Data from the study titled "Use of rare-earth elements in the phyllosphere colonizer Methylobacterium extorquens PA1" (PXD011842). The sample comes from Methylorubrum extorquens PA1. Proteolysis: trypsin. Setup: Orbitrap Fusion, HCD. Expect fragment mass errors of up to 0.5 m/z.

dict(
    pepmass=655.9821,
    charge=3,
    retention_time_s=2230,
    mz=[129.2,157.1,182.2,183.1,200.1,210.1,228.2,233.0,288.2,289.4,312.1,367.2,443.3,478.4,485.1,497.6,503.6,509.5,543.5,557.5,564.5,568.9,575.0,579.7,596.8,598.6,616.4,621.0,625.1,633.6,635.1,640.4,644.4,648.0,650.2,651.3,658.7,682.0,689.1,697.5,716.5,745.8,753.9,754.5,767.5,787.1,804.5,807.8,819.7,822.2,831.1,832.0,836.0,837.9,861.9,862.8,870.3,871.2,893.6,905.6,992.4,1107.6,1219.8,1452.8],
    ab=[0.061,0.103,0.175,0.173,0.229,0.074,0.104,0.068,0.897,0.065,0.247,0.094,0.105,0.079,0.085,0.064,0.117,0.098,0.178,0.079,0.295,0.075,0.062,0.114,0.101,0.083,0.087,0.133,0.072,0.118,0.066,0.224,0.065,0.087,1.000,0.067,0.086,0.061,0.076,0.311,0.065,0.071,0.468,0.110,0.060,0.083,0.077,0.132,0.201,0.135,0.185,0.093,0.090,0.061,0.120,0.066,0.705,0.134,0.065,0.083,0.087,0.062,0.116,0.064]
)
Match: QVTMLNSGESGDRTSDLR
Probability correct: 0.99
Alternative assignments: n/a
Elemental formula: C77H132N26O32S
Theoretical neutral mass: 1964.9222 Da
Precursor mass error: +1.2 ppm
Bond coverage: 8 of 17
Measured neutral mass: 1964.924 Da
Order not fixed by the main ion series: Q1-V2, G8-D12, R13-D16, L17-R18
Fragment assignments:
y1-H2O: 157.1
a2: 200.1
b2-H2O: 210.1
b2: 228.2
y2: 288.2
b3-NH3: 312.1
b4-NH3: 443.3
y11++: 596.8
y12++: 640.4
precursor-H2O+++: 650.2
y13++: 697.5
y14++: 753.9
y15++: 819.7
y16++: 870.3
b12: 1219.8